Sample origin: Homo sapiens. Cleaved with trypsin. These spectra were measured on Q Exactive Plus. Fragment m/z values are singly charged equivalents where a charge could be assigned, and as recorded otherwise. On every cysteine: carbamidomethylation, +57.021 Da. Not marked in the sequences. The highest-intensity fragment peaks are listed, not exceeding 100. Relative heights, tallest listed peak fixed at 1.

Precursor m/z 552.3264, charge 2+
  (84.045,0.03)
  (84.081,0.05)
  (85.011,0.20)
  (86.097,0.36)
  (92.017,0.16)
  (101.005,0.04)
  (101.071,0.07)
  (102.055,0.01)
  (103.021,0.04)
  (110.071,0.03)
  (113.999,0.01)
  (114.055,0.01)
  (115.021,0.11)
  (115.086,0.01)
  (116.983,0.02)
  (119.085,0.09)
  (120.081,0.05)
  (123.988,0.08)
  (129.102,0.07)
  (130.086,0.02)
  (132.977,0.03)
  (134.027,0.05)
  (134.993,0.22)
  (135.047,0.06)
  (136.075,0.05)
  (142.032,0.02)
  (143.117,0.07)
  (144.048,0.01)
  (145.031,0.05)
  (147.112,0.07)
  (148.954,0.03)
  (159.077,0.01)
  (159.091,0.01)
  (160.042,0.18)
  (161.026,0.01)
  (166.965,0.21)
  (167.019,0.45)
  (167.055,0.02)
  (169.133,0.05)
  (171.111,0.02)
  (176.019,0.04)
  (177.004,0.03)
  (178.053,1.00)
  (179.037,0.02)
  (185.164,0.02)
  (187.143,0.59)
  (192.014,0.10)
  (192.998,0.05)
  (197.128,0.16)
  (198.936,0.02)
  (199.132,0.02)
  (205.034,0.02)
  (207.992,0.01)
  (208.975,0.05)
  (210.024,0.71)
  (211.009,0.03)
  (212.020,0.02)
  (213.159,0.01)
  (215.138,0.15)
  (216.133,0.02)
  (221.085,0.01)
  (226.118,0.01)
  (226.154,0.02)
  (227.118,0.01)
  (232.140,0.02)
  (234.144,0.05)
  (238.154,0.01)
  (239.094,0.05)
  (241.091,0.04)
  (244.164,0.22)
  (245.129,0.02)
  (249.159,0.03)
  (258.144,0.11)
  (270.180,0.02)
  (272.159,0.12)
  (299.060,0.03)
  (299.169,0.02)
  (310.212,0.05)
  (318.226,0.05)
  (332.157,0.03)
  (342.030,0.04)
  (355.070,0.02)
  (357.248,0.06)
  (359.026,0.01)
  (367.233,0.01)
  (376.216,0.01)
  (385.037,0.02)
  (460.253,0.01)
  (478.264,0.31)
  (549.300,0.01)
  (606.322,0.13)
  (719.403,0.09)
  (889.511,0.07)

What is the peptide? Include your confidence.
TIGIIGAPFSK
Match confidence: 0.99

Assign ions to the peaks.
147.112 [y1], 234.144 [y2], 478.264 [y4], 549.300 [y5], 606.322 [y6], 719.403 [y7], 889.511 [y9], 215.138 [b2], 272.159 [b3], 129.102 [y1-H2O], 130.086 [y1-NH3], 216.133 [y2-H2O], 460.253 [y4-H2O], 197.128 [b2-H2O], 367.233 [b4-H2O], 187.143 [a2], 244.164 [a3], 226.118 [int. GAP], 332.157 [int. PFS], 84.081 [immonium K-NH3], 86.097 [immonium L/I], 120.081 [immonium F]